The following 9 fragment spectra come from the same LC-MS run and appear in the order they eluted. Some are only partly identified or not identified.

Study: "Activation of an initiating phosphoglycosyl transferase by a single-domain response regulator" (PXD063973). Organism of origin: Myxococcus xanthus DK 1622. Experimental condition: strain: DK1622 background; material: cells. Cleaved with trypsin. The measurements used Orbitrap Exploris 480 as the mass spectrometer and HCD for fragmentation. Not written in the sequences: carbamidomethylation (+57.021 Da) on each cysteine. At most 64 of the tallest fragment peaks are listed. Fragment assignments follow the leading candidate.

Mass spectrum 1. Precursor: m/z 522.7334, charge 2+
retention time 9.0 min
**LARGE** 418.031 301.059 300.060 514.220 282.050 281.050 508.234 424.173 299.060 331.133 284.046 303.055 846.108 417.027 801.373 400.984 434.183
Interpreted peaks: none made
Rank 1: unknown

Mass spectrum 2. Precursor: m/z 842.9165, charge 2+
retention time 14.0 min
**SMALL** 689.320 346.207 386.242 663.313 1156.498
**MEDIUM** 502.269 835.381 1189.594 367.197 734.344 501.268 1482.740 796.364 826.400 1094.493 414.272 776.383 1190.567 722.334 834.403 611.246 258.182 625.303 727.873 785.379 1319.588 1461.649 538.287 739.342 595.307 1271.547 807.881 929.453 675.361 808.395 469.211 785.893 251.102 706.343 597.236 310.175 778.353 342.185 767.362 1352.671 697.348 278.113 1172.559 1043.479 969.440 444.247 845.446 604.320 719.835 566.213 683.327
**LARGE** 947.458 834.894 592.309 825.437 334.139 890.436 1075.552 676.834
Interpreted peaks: none made
Rank 1: unknown

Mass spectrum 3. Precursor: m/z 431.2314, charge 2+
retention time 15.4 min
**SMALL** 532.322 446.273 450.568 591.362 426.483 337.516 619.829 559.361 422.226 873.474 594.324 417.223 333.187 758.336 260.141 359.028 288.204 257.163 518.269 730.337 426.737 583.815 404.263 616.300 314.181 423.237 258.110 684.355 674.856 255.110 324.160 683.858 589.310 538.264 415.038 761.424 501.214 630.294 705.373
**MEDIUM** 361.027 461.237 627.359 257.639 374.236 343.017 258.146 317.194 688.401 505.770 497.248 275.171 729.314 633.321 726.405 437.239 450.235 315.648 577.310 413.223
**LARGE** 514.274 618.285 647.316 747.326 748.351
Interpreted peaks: 417.22 -> y3 +QNR, 514.27 -> y4 +P, 257.64 -> y4++, 627.36 -> y5 +I, 314.18 -> y5++, 497.25 -> y4-NH3, 422.23 -> prec-H2O++
Rank 1: SFIPQNR (0.25) or none of these (0.75)
Probably co-isolated: QLLEAGVHFGHQTKR (4+), giving 404.26 -> y3, 532.32 -> y4, 726.41 -> y6, 873.47 -> y7

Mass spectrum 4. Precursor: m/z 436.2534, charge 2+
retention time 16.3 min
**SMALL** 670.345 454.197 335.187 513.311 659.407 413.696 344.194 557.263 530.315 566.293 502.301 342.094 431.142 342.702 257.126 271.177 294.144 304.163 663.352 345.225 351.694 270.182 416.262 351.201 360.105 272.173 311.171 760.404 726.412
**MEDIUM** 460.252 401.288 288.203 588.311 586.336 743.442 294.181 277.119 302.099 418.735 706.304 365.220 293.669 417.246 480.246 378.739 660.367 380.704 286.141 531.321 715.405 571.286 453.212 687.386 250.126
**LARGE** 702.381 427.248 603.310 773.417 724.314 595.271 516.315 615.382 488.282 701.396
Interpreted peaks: 288.20 -> y2 +IR, 401.29 -> y3 +I, 516.32 -> y4 +D, 615.38 -> y5 +V, 743.44 -> y6 +Q, 257.13 -> b2 +QQ, 271.18 -> y2-NH3, 726.41 -> y6-NH3, 453.21 -> b4-H2O, 454.20 -> b4-NH3, 566.29 -> b5-H2O, 427.25 -> prec-H2O++
Rank 1: QQVDIIR (0.85) or none of these (0.15)
Species: Myxococcus xanthus; Order not fixed by the main ion series: I6-R7
Probably co-isolated: FEDDAFK (2+), giving 277.12 -> b2, 294.18 -> y2, 365.22 -> y3, 480.25 -> y4, 595.27 -> y5, 724.31 -> y6

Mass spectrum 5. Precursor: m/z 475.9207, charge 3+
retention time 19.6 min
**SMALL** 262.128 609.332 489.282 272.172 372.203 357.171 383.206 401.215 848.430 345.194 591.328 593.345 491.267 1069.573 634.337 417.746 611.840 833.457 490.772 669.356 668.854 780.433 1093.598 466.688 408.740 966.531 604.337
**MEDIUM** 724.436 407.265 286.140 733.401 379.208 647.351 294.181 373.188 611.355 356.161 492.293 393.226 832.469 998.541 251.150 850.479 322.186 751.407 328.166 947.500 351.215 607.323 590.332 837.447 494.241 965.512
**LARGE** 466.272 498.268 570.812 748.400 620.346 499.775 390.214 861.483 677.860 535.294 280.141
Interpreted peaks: none made
Rank 1: no reliable match

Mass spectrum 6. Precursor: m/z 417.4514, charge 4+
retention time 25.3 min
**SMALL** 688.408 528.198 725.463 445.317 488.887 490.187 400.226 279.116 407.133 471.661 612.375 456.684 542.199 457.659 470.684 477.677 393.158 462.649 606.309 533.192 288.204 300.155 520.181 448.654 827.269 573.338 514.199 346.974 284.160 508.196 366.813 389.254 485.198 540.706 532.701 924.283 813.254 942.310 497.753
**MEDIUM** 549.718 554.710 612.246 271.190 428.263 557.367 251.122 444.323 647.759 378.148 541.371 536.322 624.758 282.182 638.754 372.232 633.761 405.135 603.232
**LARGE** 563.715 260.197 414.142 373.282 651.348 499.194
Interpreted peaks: none made
Rank 1: unassigned

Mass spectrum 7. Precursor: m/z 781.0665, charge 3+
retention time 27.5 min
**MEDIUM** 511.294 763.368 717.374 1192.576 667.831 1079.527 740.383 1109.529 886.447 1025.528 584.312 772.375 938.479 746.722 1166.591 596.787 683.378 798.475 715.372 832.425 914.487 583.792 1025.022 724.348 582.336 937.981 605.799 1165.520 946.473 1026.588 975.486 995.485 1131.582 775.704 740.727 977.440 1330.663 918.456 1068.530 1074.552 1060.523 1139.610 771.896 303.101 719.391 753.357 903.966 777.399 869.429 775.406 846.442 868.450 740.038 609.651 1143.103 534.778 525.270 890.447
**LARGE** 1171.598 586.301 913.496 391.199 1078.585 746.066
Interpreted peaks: none made
Rank 1: unassigned

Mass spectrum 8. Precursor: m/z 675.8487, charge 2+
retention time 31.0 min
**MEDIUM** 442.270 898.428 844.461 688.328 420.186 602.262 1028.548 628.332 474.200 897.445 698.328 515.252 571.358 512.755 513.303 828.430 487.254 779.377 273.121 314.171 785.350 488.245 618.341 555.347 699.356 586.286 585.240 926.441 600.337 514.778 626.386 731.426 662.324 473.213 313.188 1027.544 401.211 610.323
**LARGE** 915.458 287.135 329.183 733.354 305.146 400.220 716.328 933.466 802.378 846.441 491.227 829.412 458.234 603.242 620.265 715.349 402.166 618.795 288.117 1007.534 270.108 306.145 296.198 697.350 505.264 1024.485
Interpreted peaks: none made
Rank 1: not identified

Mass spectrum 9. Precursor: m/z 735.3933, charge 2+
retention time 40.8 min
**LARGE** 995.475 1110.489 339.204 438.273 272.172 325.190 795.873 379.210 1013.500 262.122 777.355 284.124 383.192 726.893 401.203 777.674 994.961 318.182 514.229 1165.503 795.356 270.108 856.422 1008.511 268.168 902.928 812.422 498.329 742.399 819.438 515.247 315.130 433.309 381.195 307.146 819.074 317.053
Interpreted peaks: none made
Rank 1: no confident match